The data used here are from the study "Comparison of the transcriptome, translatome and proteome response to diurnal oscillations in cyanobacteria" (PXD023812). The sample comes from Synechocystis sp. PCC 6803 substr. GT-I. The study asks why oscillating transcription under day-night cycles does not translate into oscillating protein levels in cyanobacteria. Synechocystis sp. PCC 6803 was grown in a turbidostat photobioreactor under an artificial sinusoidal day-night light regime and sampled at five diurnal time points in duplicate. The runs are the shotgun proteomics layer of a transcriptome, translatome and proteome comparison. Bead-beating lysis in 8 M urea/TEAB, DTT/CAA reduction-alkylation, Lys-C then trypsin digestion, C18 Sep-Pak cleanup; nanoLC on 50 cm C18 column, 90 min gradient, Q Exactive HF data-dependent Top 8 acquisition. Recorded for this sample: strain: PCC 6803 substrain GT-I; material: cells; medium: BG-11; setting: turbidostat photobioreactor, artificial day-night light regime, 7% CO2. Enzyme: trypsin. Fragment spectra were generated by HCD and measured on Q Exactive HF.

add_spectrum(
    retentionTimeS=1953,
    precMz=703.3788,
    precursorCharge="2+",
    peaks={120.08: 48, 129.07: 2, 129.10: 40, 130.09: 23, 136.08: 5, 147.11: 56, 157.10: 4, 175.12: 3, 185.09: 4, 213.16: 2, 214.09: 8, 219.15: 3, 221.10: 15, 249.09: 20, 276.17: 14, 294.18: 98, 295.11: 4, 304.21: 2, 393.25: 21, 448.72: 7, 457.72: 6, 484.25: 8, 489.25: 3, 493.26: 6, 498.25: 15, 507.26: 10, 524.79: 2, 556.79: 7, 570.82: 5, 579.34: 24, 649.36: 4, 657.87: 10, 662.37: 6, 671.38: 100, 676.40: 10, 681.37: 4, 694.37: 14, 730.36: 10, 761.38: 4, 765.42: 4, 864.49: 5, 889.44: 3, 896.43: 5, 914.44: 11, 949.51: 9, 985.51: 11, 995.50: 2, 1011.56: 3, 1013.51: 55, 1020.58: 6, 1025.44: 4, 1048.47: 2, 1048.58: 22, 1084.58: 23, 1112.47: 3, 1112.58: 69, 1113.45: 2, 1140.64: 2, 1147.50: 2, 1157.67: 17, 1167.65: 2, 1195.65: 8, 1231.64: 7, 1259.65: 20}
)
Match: M(+15.99)TPERVPSVVFK [confident]
Mods: oxidation on M1 | Elemental formula: C63H104N16O18S | Explained intensity: 87% | Measured neutral mass: 1404.743 Da | Residues whose order the peaks leave open: M1-T2, P3-V6, P7-S8
Fragment assignments: 671.38 (precursor-CH4SO 2+); 294.18 (y2); 1112.58 (b10); 147.11 (y1); 1013.51 (b9); 120.08 (Imm-F); 129.10 (y1-H2O); 579.34 (y10 2+); 130.09 (y1-NH3); 1084.58 (a10); 1048.58 (b10-CH4SO); 393.25 (y3); 1259.65 (b11); 249.09 (b2); 1157.67 (y10); 221.10 (a2); 498.25 (b9-H2O 2+); 694.37 (precursor-H2O 2+); 276.17 (y2-H2O); 914.44 (b8); 985.51 (a9); 507.26 (b9 2+); 676.40 (y6); 730.36 (b6); 949.51 (b9-CH4SO); 484.25 (int. TPER); 1195.65 (b11-CH4SO); 556.79 (b10 2+); 448.72 (b8-H2O 2+); 457.72 (b8 2+); 896.43 (b8-H2O); 570.82 (y10-NH3 2+); 185.09 (b2-CH4SO); 1140.64 (y10-NH3); 995.50 (b9-H2O)